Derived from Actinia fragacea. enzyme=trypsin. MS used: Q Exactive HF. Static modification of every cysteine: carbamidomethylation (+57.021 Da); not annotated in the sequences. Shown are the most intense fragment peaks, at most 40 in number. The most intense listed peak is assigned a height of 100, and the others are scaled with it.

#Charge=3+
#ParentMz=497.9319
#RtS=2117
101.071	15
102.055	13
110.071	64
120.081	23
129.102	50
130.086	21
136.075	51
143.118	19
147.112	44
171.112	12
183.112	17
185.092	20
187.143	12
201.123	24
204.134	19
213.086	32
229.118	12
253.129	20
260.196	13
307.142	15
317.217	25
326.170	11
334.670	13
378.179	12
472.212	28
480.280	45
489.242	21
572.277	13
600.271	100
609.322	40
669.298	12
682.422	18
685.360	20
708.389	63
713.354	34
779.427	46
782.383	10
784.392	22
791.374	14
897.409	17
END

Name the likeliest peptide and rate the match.
ERGEQLAVEYGIK
Confidence: 0.99

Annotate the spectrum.
y1 at 147.112, y2 at 260.196, y3 at 317.217, y4 at 480.280, y5 at 609.322, y6 at 708.389, y7 at 779.427, b4 at 472.212, b5 at 600.271, b6 at 713.354, b7 at 784.392, y1-H2O at 129.102, y1-NH3 at 130.086, a1 at 102.055, a5 at 572.277, a6 at 685.360, internal AV-CO at 143.118, internal AV at 171.112, internal VE-CO at 201.123, internal VE at 229.118, immonium Q at 101.071, immonium Y at 136.075

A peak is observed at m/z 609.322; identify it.
m/z 609.322 is labelled y5, which refers to the last 5 residues (EYGIK), charge 1+.

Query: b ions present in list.
b4, b5, b6 and b7.